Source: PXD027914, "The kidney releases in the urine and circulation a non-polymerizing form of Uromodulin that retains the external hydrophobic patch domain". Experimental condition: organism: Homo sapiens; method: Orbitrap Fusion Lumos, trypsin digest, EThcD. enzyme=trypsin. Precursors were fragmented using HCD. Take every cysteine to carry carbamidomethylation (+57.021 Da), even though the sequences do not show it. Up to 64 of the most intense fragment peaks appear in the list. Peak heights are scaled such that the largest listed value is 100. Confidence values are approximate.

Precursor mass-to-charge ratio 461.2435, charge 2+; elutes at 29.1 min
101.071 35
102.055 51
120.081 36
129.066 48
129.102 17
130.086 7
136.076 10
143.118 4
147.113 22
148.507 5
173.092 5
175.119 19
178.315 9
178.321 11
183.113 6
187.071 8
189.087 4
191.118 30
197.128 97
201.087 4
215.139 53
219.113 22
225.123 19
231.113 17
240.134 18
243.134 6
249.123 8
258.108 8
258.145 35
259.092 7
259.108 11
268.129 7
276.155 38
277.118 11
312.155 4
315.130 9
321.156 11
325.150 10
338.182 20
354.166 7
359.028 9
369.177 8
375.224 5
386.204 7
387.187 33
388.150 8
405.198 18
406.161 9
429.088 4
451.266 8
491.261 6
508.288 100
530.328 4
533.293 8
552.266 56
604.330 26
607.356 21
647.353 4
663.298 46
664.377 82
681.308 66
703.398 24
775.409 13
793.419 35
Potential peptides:
1) GAEGVGLYR: 99%
Modified residues: none
Molecular formula: C40H64N12O13
Monoisotopic mass: 920.4716 Da
Precursor mass error: +0.9 ppm
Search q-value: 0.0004
Neutral mass: 920.472 Da
Stretches of unproven order: G1-A2
Explained peaks: y1+ at 175.119, y2+ at 338.182, y3+ at 451.266, y4+ at 508.288, y5+ at 607.356, y6+ at 664.377, y7+ at 793.419, b2+ at 129.066, b3+ at 258.108, b4+ at 315.130, y2-NH3+ at 321.156, y4-NH3+ at 491.261, y6-NH3+ at 647.353, y7-H2O+ at 775.409, a2+ at 101.071, immonium E at 102.055, immonium Y at 136.076